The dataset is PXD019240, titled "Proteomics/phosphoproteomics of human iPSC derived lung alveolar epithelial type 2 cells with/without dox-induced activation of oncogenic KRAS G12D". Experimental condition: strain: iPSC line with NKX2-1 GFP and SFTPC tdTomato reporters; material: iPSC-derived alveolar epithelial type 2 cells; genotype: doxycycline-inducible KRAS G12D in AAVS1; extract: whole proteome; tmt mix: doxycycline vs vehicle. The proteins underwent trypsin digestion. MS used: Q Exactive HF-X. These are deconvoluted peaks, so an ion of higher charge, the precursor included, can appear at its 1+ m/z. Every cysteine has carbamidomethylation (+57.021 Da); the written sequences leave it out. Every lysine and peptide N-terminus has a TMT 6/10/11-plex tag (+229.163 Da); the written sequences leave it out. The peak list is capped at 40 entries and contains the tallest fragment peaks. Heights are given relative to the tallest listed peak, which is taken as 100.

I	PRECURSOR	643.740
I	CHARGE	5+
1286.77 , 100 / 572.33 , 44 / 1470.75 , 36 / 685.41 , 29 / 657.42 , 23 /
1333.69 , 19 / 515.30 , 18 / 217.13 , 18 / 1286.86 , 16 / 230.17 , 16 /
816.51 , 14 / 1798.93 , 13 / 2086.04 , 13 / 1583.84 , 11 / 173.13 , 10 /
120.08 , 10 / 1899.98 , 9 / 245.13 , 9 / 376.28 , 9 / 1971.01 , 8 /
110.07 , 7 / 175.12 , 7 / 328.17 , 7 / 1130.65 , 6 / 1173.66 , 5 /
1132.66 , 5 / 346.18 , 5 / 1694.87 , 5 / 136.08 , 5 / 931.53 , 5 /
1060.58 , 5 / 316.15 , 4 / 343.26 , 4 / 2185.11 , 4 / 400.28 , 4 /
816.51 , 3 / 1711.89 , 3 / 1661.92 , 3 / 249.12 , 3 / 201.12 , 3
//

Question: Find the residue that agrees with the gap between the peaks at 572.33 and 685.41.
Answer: They sit 113.08 apart, and that matches leucine or isoleucine (L/I) (residue mass 113.08).

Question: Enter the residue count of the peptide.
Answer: It contains 24 residues.

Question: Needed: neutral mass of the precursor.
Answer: 3213.664 Da = 5 × (m/z − 1.00728).

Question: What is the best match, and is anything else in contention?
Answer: GLDGIPFTVDATSQIHCIEDFHRK
Confidence: firm, 98%

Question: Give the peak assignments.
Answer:
- 110.07: imm(H)
- 120.08: imm(F)
- 173.13: internal TV-CO
- 201.12: internal TV
- 217.13: internal PF-CO
- 230.17: cleaved tag
- 245.13: internal PF
- 249.12: internal FT
- 316.15: internal TVD
- 328.17: internal PFT-H2O
- 346.18: internal PFT
- 376.28: y1
- 400.28: b2
- 515.30: b3
- 572.33: b4
- 657.42: a5
- 685.41: b5
- 816.51: y4
- 931.53: y5
- 1060.58: y6
- 1173.66: y7
- 1333.69: y8
- 1470.75: y9
- 1583.84: y10
- 1694.87: y11-NH3
- 1711.89: y11
- 1798.93: y12
- 1899.98: y13
- 1971.01: y14
- 2086.04: y15
- 2185.11: y16